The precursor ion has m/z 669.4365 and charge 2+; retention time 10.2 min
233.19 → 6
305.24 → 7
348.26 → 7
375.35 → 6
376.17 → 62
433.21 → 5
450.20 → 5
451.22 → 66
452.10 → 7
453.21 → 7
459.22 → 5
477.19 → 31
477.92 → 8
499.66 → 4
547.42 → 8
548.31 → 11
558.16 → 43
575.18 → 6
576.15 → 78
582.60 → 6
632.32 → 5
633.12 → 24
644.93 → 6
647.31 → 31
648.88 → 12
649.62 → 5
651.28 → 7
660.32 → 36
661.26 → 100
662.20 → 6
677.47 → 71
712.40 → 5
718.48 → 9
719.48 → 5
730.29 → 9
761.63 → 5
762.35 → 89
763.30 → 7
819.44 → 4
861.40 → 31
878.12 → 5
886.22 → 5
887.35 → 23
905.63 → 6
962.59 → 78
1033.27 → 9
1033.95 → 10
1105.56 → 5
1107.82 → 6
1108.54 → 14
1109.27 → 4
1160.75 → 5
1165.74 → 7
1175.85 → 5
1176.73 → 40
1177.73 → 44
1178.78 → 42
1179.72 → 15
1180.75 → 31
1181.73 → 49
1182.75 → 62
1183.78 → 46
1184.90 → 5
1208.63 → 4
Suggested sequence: [iTRAQ8plex]-ATVTPIK[iTRAQ8plex]
Certainty: very likely, 95%
Chemical formula: C47[13C]14H108N14[15N]2O16
Monoisotopic mass: 1336.8540 Da
Matched intensity: 56%
Cleavages seen: 5 of 6
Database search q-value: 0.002
Species: Saccharomyces cerevisiae
Neutral mass: 1336.858 Da
Residues the ladder does not order: P5-I6
Fragment ions:
a(1)	348.26
b(1)	376.17
y(1)-H2O	433.21
y(1)	451.22
y(1) M+1	452.10
b(2)-H2O	459.22
b(2)	477.19
y(2)-NH3	547.42
a(3)	548.31
b(3)-H2O	558.16
b(3)	576.15
p-H2O++	660.32
y(3)	661.26
y(3) M+1	662.20
b(4)	677.47
y(4)	762.35
y(4) M+1	763.30
y(5)	861.40
b(6)	887.35
y(6)	962.59

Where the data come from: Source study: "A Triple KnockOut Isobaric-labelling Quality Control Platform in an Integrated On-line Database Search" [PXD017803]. Sample from Saccharomyces cerevisiae. The proteins were cleaved with trypsin. Frag. method: CID. Fragments were measured at unit resolution, so match them within 0.5 m/z.